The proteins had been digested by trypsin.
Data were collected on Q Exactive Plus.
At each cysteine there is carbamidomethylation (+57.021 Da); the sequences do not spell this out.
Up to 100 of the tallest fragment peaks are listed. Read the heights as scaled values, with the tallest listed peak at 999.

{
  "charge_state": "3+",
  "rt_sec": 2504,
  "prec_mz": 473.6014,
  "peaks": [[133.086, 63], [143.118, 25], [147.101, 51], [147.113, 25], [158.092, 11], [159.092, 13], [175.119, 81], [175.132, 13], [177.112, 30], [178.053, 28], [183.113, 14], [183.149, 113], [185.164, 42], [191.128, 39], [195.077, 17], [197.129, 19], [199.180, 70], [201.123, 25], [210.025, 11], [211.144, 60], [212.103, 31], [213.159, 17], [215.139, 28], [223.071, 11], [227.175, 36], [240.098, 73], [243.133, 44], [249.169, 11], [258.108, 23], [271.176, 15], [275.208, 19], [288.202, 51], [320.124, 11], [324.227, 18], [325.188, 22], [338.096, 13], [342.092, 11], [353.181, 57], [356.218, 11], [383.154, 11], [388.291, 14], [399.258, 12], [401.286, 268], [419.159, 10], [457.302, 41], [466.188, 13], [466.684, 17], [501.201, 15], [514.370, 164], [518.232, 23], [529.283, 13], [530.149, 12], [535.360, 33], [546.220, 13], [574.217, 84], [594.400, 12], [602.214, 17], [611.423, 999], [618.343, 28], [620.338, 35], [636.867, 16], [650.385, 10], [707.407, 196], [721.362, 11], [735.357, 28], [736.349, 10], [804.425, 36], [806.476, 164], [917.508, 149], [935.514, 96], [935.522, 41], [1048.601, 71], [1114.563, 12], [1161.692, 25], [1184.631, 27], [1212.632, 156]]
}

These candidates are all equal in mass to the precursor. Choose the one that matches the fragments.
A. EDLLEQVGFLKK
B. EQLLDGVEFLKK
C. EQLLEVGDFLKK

C, that is, EQLLEVGDFLKK.

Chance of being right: 99%
Annotation: 147.113 = y1, 240.098 = b2-18, 258.108 = b2, 275.208 = y2, 320.124 = int GDF, 353.181 = b3-18, 356.218 = int LLE, 388.291 = y3, 535.360 = y4, 636.867 = y11-17^2, 650.385 = y5, 707.407 = y6, 806.476 = y7, 917.508 = y8-18, 935.522 = y8, 1048.601 = y9, 1161.692 = y10